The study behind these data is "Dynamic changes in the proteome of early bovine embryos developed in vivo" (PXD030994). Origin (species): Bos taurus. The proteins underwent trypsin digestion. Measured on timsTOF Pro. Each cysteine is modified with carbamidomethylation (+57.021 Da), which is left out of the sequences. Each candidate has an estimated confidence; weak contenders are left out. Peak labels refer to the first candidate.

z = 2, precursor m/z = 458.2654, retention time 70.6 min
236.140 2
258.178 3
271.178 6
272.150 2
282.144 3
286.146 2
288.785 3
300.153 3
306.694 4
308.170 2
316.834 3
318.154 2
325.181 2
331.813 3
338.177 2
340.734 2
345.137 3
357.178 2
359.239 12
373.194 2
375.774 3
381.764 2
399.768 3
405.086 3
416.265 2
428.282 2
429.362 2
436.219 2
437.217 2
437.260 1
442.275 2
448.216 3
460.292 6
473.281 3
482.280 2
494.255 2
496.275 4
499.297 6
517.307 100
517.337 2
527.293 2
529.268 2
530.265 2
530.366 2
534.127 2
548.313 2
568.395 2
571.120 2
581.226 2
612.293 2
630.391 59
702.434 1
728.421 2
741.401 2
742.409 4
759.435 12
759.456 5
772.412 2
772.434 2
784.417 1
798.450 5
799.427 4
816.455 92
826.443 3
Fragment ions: 359.239 is y3 +AIR, 517.307 is y5 +GT, 630.391 is y6 +L, 759.435 is y7 +E, 816.455 is y8 +G, 271.178 is y2-NH3, 442.275 is y4-H2O, 499.297 is y5-H2O, 306.694 is y6-H2O(2+), 742.409 is y7-NH3, 798.450 is y8-H2O, 799.427 is y8-NH3, 282.144 is int GEL-H2O, 300.153 is int GEL, 357.178 is int GELG
Rank 1: VGELGTAIR (0.99)
Modified residues: none; Monoisotopic mass: 914.5185 Da; Intensity explained: 73%; Bond coverage: 5 of 8; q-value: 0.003; From protein: Tissue alpha-L-fucosidase (FUCA1, Q2KIM0); Species: Bos taurus; Neutral mass: 914.516 Da; Specificity: one end was not made by the enzyme; Order not shown by the fragments: G5-T6, A7-R9